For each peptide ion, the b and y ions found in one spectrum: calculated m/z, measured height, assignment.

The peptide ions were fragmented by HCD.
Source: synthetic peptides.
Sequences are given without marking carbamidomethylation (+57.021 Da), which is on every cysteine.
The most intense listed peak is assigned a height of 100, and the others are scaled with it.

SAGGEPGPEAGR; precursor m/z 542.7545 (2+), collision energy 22
159.0764 Th, 6 "b2"
216.0979 Th, 3 "b3"
232.1404 Th, 2 "y2"
273.1194 Th, 4 "b4"
303.1775 Th, 2 "y3"
342.1772 Th, 20 "y7++"
402.1619 Th, 59 "b5"
406.6985 Th, 2 "y8++"
463.7200 Th, 14 "y10++"
499.2385 Th, 3 "y11++"
529.2729 Th, 3 "y5"
556.2361 Th, 2 "b7"
586.2944 Th, 3 "y6"
683.3471 Th, 100 "y7"
812.3897 Th, 2 "y8"
869.4112 Th, 2 "y9"
926.4326 Th, 6 "y10"

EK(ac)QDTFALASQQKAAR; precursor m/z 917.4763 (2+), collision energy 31
175.1190 Th, 10 "y1"
246.1561 Th, 7 "y2"
300.1554 Th, 29 "b2"
317.1932 Th, 21 "y3"
428.2140 Th, 12 "b3"
445.2881 Th, 14 "y4"
543.2409 Th, 2 "b4"
573.3467 Th, 13 "y5"
644.2886 Th, 6 "b5"
646.3595 Th, 10 "y12++"
701.4053 Th, 11 "y6"
703.8730 Th, 4 "y13++"
759.3834 Th, 10 "b13++"
767.9023 Th, 14 "y14++"
788.4373 Th, 59 "y7"
791.3570 Th, 3 "b6"
852.9550 Th, 8 "y15++"
859.4744 Th, 100 "y8"
862.3941 Th, 9 "b7"
972.5585 Th, 74 "y9"
1043.5956 Th, 92 "y10"
1190.6641 Th, 56 "y11"
1291.7117 Th, 42 "y12"
1406.7386 Th, 41 "y13"
1517.7594 Th, 7 "b13"
1534.7972 Th, 30 "y14"

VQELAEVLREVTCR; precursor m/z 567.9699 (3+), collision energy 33
175.1190 Th, 3 "y1"
228.1343 Th, 18 "b2"
357.1768 Th, 5 "b3"
436.1973 Th, 1 "y3"
467.2504 Th, 2 "y7++"
516.7845 Th, 8 "y8++"
535.2657 Th, 2 "y4"
581.3058 Th, 10 "y9++"
616.8244 Th, 25 "y10++"
664.3083 Th, 1 "y5"
673.3665 Th, 31 "y11++"
737.8878 Th, 100 "y12++"
801.9171 Th, 16 "y13++"

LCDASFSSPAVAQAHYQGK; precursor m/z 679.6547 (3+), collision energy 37
147.1128 Th, 12 "y1"
204.1343 Th, 34 "y2"
274.1220 Th, 38 "b2"
316.6612 Th, 2 "y5++"
332.1928 Th, 20 "y3"
389.1489 Th, 53 "b3"
416.2090 Th, 2 "y7++"
451.7276 Th, 7 "y8++"
495.2562 Th, 47 "y4"
501.2618 Th, 10 "y9++"
536.7803 Th, 4 "y10++"
547.2181 Th, 5 "b5"
585.3067 Th, 53 "y11++"
628.8228 Th, 9 "y12++"
632.3151 Th, 66 "y5"
672.3387 Th, 7 "y13++"
703.3522 Th, 52 "y6"
745.8730 Th, 2 "y14++"
789.3890 Th, 2 "y15++"
831.4108 Th, 27 "y7"
902.4479 Th, 100 "y8"
1001.5163 Th, 36 "y9"
1072.5535 Th, 23 "y10"
1169.6062 Th, 79 "y11"
1256.6382 Th, 16 "y12"
1343.6703 Th, 15 "y13"

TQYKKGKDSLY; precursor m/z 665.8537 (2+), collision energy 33
182.0812 Th, 25 "y1"
230.1135 Th, 100 "b2"
295.1652 Th, 9 "y2"
393.1768 Th, 17 "b3"
417.7452 Th, 4 "b7++"
469.7689 Th, 4 "y8++"
475.2587 Th, 10 "b8++"
518.7747 Th, 14 "b9++"
551.3006 Th, 25 "y9++"
575.3168 Th, 96 "b10++"
615.3299 Th, 7 "y10++"
649.3668 Th, 5 "b5"
682.3406 Th, 28 "y6"
810.4356 Th, 53 "y7"
834.4832 Th, 4 "b7"
938.5306 Th, 39 "y8"
949.5101 Th, 7 "b8"
1036.5422 Th, 9 "b9"
1101.5939 Th, 47 "y9"

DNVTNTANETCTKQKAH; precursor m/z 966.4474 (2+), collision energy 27
156.0768 Th, 59 "y1"
227.1139 Th, 42 "y2"
230.0771 Th, 68 "b2"
329.1456 Th, 45 "b3"
355.2088 Th, 25 "y3"
430.1932 Th, 27 "b4"
611.3624 Th, 14 "y5"
645.2839 Th, 17 "b6"
751.8544 Th, 28 "y13++"
802.3783 Th, 84 "y14++"
851.9125 Th, 31 "y15++"
872.4407 Th, 18 "y7"
888.9127 Th, 100 "b16++"
908.9340 Th, 82 "y16++"
973.4884 Th, 29 "y8"
1102.5310 Th, 19 "y9"
1216.5739 Th, 34 "y10"
1287.6110 Th, 16 "y11"

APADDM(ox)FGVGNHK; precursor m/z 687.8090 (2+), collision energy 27
147.1128 Th, 8 "y1"
169.0972 Th, 22 "b2"
240.1343 Th, 11 "b3"
284.1717 Th, 6 "y2"
355.1612 Th, 14 "b4"
398.2146 Th, 2 "y3"
455.2361 Th, 23 "y4"
470.1881 Th, 14 "b5"
510.7320 Th, 2 "y9++"
554.3045 Th, 6 "y5"
568.2455 Th, 8 "y10++"
603.7640 Th, 16 "y11++"
611.3260 Th, 20 "y6"
614.7562 Th, 11 "b12++"
617.2236 Th, 6 "b6"
652.2904 Th, 100 "y12++"
758.3944 Th, 12 "y7"
764.2920 Th, 6 "b7"
821.3134 Th, 2 "b8"
905.4298 Th, 14 "y8"
920.3818 Th, 9 "b9"
1020.4567 Th, 16 "y9"
1091.4463 Th, 6 "b11"
1135.4836 Th, 16 "y10"
1206.5208 Th, 25 "y11"
1228.5051 Th, 6 "b12"

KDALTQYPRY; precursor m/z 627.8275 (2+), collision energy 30
182.0812 Th, 2 "y1"
244.1292 Th, 32 "b2"
315.1663 Th, 18 "b3"
338.1823 Th, 3 "y2"
428.2504 Th, 17 "b4"
435.2350 Th, 37 "y3"
529.2980 Th, 7 "b5"
537.2905 Th, 11 "b9++"
598.2984 Th, 36 "y4"
657.3566 Th, 6 "b6"
726.3569 Th, 41 "y5"
820.4199 Th, 8 "b7"
827.4046 Th, 100 "y6"
940.4887 Th, 33 "y7"
1011.5258 Th, 65 "y8"
1126.5527 Th, 83 "y9"